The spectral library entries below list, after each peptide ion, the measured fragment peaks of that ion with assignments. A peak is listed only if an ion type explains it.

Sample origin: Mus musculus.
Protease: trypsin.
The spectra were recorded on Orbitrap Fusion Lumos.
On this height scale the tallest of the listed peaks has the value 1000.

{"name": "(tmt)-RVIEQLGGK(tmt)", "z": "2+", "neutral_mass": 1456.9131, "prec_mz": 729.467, "msms": [[230.171, 938, "whole tag"], [376.277, 140, "y(1)+"], [386.272, 298, "b(1)+"], [433.297, 94, "y(2)+"], [457.345, 55, "a(2)+"], [468.314, 171, "b(2)-NH3+"], [485.342, 67, "b(2)+"], [490.320, 259, "y(3)+"], [570.429, 68, "a(3)+"], [581.399, 207, "b(3)-NH3+"], [603.405, 190, "y(4)+"], [699.473, 76, "a(4)+"], [710.441, 180, "b(4)-NH3+"], [714.436, 73, "y(5)-NH3+"], [720.459, 88, "parent-H2O++"], [720.952, 1000, "parent-NH3++"], [727.468, 350, "b(4)+"], [731.462, 221, "y(5)+"], [827.532, 57, "a(5)+"], [838.500, 180, "b(5)-NH3+"], [855.528, 67, "b(5)+"], [860.507, 155, "y(6)+"], [951.584, 137, "b(6)-NH3+"], [973.590, 147, "y(7)+"], [1025.631, 58, "b(7)+"], [1072.656, 223, "y(8)+"], [1082.656, 68, "b(8)+"]]}
Assignment confidence: near certain

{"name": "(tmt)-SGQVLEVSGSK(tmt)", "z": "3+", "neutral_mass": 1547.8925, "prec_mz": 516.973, "msms": [[145.061, 28, "int(SG)"], [159.113, 26, "int(VS-CO)"], [187.108, 26, "int(VS)"], [215.140, 35, "int(LE-CO)"], [223.153, 17, "y(2)-H2O++"], [230.171, 268, "whole tag"], [232.158, 14, "y(2)++"], [243.134, 83, "int(LE)"], [251.663, 34, "y(3)-H2O++"], [295.180, 18, "y(4)-H2O++"], [317.203, 37, "b(1)+"], [374.225, 58, "b(2)+"], [376.277, 250, "y(1)+"], [445.298, 21, "y(2)-H2O+"], [463.309, 217, "y(2)+"], [474.288, 112, "a(3)+"], [502.284, 841, "b(3)+"], [502.317, 28, "y(3)-H2O+"], [520.331, 466, "y(3)+"], [573.357, 267, "a(4)+"], [584.326, 14, "b(4)-NH3+"], [589.352, 70, "y(4)-H2O+"], [601.352, 1000, "b(4)+"], [607.363, 638, "y(4)+"], [686.442, 47, "a(5)+"], [688.421, 20, "y(5)-H2O+"], [706.431, 149, "y(5)+"], [714.436, 359, "b(5)+"], [815.484, 95, "a(6)+"], [817.465, 38, "y(6)-H2O+"], [835.474, 72, "y(6)+"], [843.479, 434, "b(6)+"]]}
Assignment confidence: near certain

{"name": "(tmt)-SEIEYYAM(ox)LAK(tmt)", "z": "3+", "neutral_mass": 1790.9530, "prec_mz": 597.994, "msms": [[136.076, 1000, "immonium Y"], [207.114, 22, "int(YA-CO)"], [219.081, 44, "int(AM(ox))"], [230.171, 215, "whole tag"], [235.108, 17, "int(YA)"], [317.203, 29, "b(1)+"], [376.277, 352, "y(1)+"], [418.251, 31, "a(2)+"], [446.246, 202, "b(2)+"], [447.314, 583, "y(2)+"], [531.336, 42, "a(3)+"], [559.331, 175, "b(3)+"], [560.399, 310, "y(3)+"], [643.436, 161, "y(4)-CH4SO+"], [660.379, 93, "a(4)+"], [688.374, 874, "b(4)+"], [707.435, 48, "y(4)+"], [714.474, 115, "y(5)-CH4SO+"], [778.472, 27, "y(5)+"], [823.443, 122, "a(5)+"], [833.427, 27, "b(5)-H2O+"], [851.438, 635, "b(5)+"], [877.537, 16, "y(6)-CH4SO+"], [986.506, 54, "a(6)+"], [1014.501, 146, "b(6)+"], [1085.538, 85, "b(7)+"]]}
Assignment confidence: near certain